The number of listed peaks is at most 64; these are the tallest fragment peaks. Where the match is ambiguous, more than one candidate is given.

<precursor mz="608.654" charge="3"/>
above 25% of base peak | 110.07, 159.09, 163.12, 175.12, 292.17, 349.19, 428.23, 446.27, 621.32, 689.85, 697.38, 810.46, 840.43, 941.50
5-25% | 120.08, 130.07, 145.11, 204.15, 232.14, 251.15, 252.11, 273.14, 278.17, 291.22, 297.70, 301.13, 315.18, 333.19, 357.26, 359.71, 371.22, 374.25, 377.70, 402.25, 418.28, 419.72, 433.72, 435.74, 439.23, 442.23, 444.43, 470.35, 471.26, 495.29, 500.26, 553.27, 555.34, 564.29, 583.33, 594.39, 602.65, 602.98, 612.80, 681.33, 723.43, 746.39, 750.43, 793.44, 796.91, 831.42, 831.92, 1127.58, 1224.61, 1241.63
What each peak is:
175.12  y(1)
594.39  y(3)
297.70  y(3)++
723.43  y(4)
810.46  y(5)
941.50  y(6)
471.26  y(6)++
1127.58  y(7)
564.29  y(7)++
1241.63  y(8)
621.32  y(8)++
689.85  y(9)++
746.39  y(10)++
796.91  y(11)++
232.14  b(1)
333.19  b(2)
446.27  b(3)
583.33  b(4)
292.17  b(4)++
697.38  b(5)
349.19  b(5)++
442.23  b(6)++
793.44  y(5)-NH3
1224.61  y(8)-NH3
612.80  y(8)-NH3++
681.33  y(9)-NH3++
315.18  b(2)-H2O
433.72  b(6)-NH3++
204.15  a(1)
418.28  a(3)
555.34  a(4)
602.65  prec-H2O+++
602.98  prec-NH3+++
251.15  internal LH
252.11  internal HN
273.14  internal NW-CO
301.13  internal NW
110.07  immonium H
120.08  immonium F
159.09  immonium W
145.11  whole tag
Potential peptides:
1. (+144.10)-STLHNWMSEFK(+144.10)R | very strong
Mods: an iTRAQ 4-plex tag on the N-terminus and an iTRAQ 4-plex tag on K11 | Elemental formula: C76[13C]6H126N22[15N]2O21S | Bonds covered: 10 of 11 | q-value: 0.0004 | Protein match: SWI/SNF-related matrix-associated actin-dependent regulator of chromatin subfamily A member 5 (SMARCA5, O60264) | Residues: 239-250 | Protein's organism: Homo sapiens | Precursor neutral mass: 1822.940 Da | Residues the ladder does not order: F10-K11

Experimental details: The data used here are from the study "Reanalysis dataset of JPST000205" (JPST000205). The sample derives from Homo sapiens. Sample conditions: strain: HCT116; material: cells; health: colorectal cancer; itraq mix: metastatic clone (116, 117) vs non-metastatic parent clone (114, 115). The sample was digested using trypsin. The spectra were recorded on LTQ Orbitrap Velos.